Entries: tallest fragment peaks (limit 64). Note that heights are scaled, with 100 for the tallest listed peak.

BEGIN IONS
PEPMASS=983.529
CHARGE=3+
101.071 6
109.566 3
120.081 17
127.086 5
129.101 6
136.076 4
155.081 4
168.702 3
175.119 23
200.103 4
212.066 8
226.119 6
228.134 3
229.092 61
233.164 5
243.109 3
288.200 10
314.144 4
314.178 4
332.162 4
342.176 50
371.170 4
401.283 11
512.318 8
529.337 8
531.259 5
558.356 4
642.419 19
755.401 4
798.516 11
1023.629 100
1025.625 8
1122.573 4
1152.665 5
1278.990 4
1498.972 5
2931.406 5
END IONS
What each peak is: y1 175.119; y2 288.200; y3 401.283; y4 529.337; y5 642.419; y7 798.516; y9 1023.629; y9^2 512.318; b2 229.092; b3 342.176; b7 755.401; b2-NH3 212.066; a3 314.178; internal-QA 200.103; internal-QP 226.119; internal-NI 228.134; internal-NQ 243.109; internal-QAN 314.144; internal-AM(+15.99)L 332.162; imm Q 101.071
Shortlist:
1) NNILTQAAQAM(+15.99)LAQANQQPQGVLQLLR, very likely, 90%
Modified residues: oxidation on M11 | Elemental formula: C125H214N40O40S | Matched intensity: 79% | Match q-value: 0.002 | Neutral mass: 2947.565 Da | Order not shown by the fragments: L4-A7, A8-Q18, P19-Q20, G21-V22

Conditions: Digestion protease: trypsin. Acquisition instrument: Q Exactive. These are deconvoluted peaks, so an ion of higher charge, the precursor included, can appear at its 1+ m/z.